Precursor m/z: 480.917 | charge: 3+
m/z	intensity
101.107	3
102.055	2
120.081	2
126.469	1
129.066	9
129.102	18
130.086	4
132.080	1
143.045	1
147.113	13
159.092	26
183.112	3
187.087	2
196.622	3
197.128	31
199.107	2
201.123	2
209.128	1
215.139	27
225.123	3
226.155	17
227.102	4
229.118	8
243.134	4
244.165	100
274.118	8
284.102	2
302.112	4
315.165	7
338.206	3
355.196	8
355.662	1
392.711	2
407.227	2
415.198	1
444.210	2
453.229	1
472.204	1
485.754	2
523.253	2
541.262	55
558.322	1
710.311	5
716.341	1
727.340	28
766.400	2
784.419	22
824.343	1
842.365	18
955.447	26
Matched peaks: {"101.107": "immonium K", "102.055": "a1", "129.102": "y1-H2O", "130.086": "y1-NH3", "147.113": "y1", "159.092": "immonium W", "199.107": "int PE-CO", "201.123": "int LD-CO", "215.139": "a2", "225.123": "b2-H2O", "226.155": "y2-H2O", "227.102": "int PE", "229.118": "int LD", "243.134": "b2", "244.165": "y2", "274.118": "int DW-CO", "302.112": "int DW", "315.165": "int KAD", "338.206": "b3-H2O", "355.196": "int PEK", "392.711": "y7++", "415.198": "int LDW", "444.210": "int EKAD", "453.229": "b4-H2O", "485.754": "y8++", "541.262": "int PEKAD", "558.322": "y5", "766.400": "y7-H2O", "784.419": "y7"}
Peptide call: EILDWPEKADPK 99%
PTMs: none
Elemental formula: C66H101N15O21
Share of listed intensity explained: 71%
From protein: Phosphotransferase (SMACR_05818, A0A8S8ZJH6)
Measured neutral mass: 1439.729 Da
Order taken from the database: E1-I2, L3-D4, P6-E7, K8-D10

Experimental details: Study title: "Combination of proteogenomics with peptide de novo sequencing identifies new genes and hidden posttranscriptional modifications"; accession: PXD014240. Taxon: Sordaria macrospora. Sample details: strain: R19027 (wild type); genotype: wild type; genome: PRJNA391581; material: mycelium; time: 7 days; medium: BMM liquid medium; method: trypsin digestion, pH 8. The proteins had been digested by trypsin.